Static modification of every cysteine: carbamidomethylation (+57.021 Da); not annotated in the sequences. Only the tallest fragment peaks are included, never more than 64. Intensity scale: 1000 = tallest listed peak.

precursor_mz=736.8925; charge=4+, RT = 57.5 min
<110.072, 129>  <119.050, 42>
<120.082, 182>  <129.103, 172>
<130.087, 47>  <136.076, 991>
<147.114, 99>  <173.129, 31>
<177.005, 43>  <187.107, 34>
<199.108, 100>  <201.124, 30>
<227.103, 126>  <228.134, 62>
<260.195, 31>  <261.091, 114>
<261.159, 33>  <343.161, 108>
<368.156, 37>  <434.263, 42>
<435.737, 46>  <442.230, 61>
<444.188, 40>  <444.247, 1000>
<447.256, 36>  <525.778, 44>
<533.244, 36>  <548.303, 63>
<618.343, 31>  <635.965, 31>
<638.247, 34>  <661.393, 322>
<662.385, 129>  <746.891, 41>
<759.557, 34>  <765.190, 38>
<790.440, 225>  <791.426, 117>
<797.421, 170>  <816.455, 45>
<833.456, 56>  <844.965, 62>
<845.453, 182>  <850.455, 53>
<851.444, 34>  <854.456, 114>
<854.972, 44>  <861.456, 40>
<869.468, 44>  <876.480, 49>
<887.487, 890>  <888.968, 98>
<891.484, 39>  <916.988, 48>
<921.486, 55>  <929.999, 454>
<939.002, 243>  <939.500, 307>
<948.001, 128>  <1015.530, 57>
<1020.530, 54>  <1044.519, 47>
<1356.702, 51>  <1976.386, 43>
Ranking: {"LNDVVKEMDIVVHTLSTYPELNSSIK": "high"}
Modified residues: none | Mass error: +4.9 ppm | Matched intensity: 75% | Backbone bonds with an ion: 14 of 25 | Source protein: Vacuolar protein sorting-associated protein 26B (VPS26B, Q4G0F5) | Precursor neutral mass: 2943.541 Da | Residues the ladder does not order: L1-N2, V5-D9, I10-H13, L15-T17
Peaks accounted for: 110.072 [imm(H)], 129.103 [y1-18], 130.087 [y1-17], 136.076 [imm(Y)], 147.114 [y1], 173.129 [LS-28 internal], 199.108 [PE-28 internal], 201.124 [LS internal], 227.103 [PE internal], 228.134 [b2], 260.195 [y2], 261.091 [EM internal], 343.161 [b3], 434.263 [y4], 435.737 [y8-17^2], 442.230 [b4], 444.247 [y8^2], 525.778 [y9^2], 548.303 [y5], 661.393 [y6], 746.891 [b13^2], 790.440 [y7], 797.421 [b14^2], 844.965 [b15-18^2], 845.453 [b15-17^2], 869.468 [y8-18], 887.487 [y8], 888.968 [b16-17^2], 939.002 [b17-18^2], 939.500 [b17-17^2], 948.001 [b17^2], 1020.530 [b18-18^2], 1044.519 [b9]

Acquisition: Organism: Homo sapiens. Enzyme used for proteolysis: trypsin. Fragmentation = HCD.